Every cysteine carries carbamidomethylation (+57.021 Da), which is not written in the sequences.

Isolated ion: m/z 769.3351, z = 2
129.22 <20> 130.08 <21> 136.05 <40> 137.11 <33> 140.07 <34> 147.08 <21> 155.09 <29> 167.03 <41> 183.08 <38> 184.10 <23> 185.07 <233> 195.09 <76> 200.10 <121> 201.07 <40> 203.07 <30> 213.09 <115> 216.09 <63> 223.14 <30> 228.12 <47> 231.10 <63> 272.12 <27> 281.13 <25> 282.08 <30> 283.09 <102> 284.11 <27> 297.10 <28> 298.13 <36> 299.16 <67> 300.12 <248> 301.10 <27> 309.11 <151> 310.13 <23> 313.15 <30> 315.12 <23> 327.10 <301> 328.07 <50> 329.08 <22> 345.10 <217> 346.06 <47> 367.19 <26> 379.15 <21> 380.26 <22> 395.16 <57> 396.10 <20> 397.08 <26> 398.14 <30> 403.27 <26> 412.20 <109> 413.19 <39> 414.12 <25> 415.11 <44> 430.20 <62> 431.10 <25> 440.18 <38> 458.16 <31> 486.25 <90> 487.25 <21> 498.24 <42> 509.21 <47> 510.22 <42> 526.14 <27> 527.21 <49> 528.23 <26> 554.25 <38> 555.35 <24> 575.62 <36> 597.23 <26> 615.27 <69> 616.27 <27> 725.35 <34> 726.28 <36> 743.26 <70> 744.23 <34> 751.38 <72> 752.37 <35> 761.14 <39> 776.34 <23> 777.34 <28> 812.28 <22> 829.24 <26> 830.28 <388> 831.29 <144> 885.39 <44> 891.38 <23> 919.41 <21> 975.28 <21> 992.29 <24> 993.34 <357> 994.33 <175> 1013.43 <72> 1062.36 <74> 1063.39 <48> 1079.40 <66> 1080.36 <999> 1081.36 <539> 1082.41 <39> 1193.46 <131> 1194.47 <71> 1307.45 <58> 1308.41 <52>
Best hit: ETNISYSQEADDR(+10)
Estimated confidence: near certain
Close rivals: -
Monoisotopic mass: 1536.6568 Da
Share of listed intensity explained: 68%
From protein: Alkyldihydroxyacetonephosphate synthase, peroxisomal (AGPS, O00116)
Position in protein: 170-182
Measured neutral mass: 1536.656 Da
Order not shown by the fragments: E1-T2
What each peak is: imm. Y (136.05), y1-H2O (167.03), y1 (185.07), a2 (203.07), b2-H2O (213.09), b2 (231.10), y2-H2O (282.08), y2-NH3 (283.09), y2 (300.12), b3-H2O (327.10), b3 (345.10), y3-H2O (397.08), y3-NH3 (398.14), y3 (415.11), a4 (430.20), b4-H2O (440.18), b4 (458.16), y4 (486.25), y4 iso1 (487.25), b5-H2O (527.21), y5 (615.27), y5 iso1 (616.27), y6-H2O (725.35), y6-NH3 (726.28), y6 (743.26), y6 iso1 (744.23), b7-H2O (777.34), y7-H2O (812.28), y7 (830.28), y7 iso1 (831.29), y8-H2O (975.28), y8 (993.34), y8 iso1 (994.33), y9-H2O (1062.36), y9 (1080.36), y9 iso1 (1081.36), y10 (1193.46), y10 iso1 (1194.47), y11 (1307.45), y11 iso1 (1308.41)

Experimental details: Source species: Homo sapiens. Tandem mass spectra were obtained on Orbitrap Fusion. Fragment tolerance: 0.5 m/z.